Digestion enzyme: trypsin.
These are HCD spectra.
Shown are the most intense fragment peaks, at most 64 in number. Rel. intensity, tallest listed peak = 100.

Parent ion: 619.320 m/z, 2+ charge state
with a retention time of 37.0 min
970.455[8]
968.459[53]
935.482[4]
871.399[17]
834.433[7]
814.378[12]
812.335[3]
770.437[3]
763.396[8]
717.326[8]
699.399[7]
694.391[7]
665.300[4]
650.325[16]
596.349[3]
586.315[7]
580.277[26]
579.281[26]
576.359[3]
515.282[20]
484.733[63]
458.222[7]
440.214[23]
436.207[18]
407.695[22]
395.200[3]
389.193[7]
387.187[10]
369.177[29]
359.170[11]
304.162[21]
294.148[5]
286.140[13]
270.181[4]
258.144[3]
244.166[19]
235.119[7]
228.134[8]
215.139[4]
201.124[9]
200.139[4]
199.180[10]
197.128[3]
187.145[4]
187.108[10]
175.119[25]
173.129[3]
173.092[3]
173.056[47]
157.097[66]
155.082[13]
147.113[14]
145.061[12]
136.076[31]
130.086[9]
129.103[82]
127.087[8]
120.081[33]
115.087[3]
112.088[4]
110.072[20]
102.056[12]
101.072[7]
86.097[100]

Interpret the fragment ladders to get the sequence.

Precursor neutral mass is 1236.625 Da (m/z 619.320, charge state 2+).

We read the y series from the C-terminus, starting from water plus a proton (19.018):
y1 175.119: +156.101 = R
y2 304.162: +129.043 = E
y4 580.277: +276.115 = a gap that fits E + F (order open)
y5 717.326: +137.049 = H
y6 814.378: +97.052 = P
y7 871.399: +57.021 = G
y8 968.459: +97.060 = P
End of the y ladder to MH+: 269.17 = a gap that fits L/I + R (order open)

Starting from a proton (1.007), the b series reads from the N-terminus:
b 157.097: +156.090 = a gap that fits R, or G + V (order open)
b 270.181: +113.084 = L/I

Reading, N- to C-terminus: <gap 156.090>LPGPH<gap 276.115>ER (unresolved stretches are given as masses). L stands for leucine or isoleucine, which have the same mass.

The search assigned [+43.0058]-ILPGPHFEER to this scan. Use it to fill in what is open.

The gap of 156.090 is [+43.0058]-I, calculated 156.090.
The gap of 276.115 is FE, calculated 276.111.
Its calculated mass is 1236.625 Da, and the precursor gives 1236.625.

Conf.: 0.99
Fragment assignments: Imm-L/I at 86.097, Imm-E at 102.056, Imm-H at 110.072, Imm-R-NH3 at 112.088, Imm-F at 120.081, internal-PG-CO at 127.087, a1+ at 129.103, internal-PG at 155.082, b1+ at 157.097, y1+ at 175.119, internal-PH at 235.119, b2+ at 270.181, y2+ at 304.162, y5++ at 359.170, internal-PGPH at 389.193, y6++ at 407.695, y7++ at 436.207, y8++ at 484.733, y4+ at 580.277, internal-PGPHFE at 665.300, y5+ at 717.326, y6+ at 814.378, y7+ at 871.399, y8+ at 968.459